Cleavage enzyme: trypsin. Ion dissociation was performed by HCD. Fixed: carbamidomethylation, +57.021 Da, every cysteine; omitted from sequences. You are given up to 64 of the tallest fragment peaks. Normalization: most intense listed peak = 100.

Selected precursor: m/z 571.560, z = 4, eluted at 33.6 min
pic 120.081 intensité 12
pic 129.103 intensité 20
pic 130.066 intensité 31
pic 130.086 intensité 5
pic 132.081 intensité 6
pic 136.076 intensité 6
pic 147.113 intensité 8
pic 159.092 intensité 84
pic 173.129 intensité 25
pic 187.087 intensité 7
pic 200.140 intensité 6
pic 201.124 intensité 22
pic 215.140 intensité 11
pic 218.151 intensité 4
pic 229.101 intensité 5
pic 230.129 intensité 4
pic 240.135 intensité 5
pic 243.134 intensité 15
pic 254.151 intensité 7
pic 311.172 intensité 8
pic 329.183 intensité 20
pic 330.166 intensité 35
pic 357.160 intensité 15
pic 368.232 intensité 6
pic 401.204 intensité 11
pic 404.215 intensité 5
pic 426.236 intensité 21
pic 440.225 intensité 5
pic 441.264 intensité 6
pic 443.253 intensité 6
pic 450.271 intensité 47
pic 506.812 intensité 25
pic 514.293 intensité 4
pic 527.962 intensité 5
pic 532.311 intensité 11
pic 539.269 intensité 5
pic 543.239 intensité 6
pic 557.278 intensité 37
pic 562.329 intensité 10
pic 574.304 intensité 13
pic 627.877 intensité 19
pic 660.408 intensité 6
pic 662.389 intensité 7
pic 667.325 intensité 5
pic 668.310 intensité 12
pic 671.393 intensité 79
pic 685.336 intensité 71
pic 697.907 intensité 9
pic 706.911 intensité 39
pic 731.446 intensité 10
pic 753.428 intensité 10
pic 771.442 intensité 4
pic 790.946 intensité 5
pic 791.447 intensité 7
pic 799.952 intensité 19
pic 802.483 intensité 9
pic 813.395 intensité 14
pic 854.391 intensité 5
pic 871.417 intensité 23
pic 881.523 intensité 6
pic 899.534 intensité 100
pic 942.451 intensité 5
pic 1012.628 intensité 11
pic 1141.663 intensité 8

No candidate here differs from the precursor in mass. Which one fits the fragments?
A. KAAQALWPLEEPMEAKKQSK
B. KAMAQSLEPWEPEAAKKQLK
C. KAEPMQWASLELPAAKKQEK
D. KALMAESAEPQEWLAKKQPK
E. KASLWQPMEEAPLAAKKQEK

(C)

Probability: 0.99
What each peak is: 899.534 y(8) | 159.092 immonium W | 671.393 y(12)++ | 685.336 b(6) | 450.271 y(8)++ | 706.911 y(13)++ | 557.278 b(5) | 330.166 int(SLE) | 173.129 int(SL-CO) | 506.812 y(9)++ | 871.417 b(7) | 201.124 int(SL) | 426.236 b(4) | 329.183 b(3) | 129.103 y(1)-H2O | 799.952 y(14)++ | 627.877 y(11)++ | 243.134 int(LE) | 357.160 int(PMQ) | 668.310 b(6)-NH3 | 532.311 y(4) | 1012.628 y(9) | 215.140 int(LE-CO) | 401.204 int(ASLE) | 731.446 y(6) | 562.329 y(10)-H2O++ | 802.483 y(7) | 697.907 y(13)-H2O++ | 311.172 b(3)-H2O | 1141.663 y(10) | 147.113 y(1) | 662.389 y(12)-H2O++ | 791.447 y(14)-H2O++ 13C | 660.408 y(5) | 443.253 int(SLEL) | 881.523 y(8)-H2O | 543.239 int(PMQW) | 368.232 int(PAAK) | 200.140 b(2) | 441.264 y(8)-H2O++ | 229.101 int(PM) | 240.135 int(PAA) | 854.391 b(7)-NH3 | 130.086 y(1)-NH3 | 667.325 b(6)-H2O | 539.269 b(5)-H2O | 404.215 y(3) | 790.946 y(14)-H2O++ | 942.451 b(8)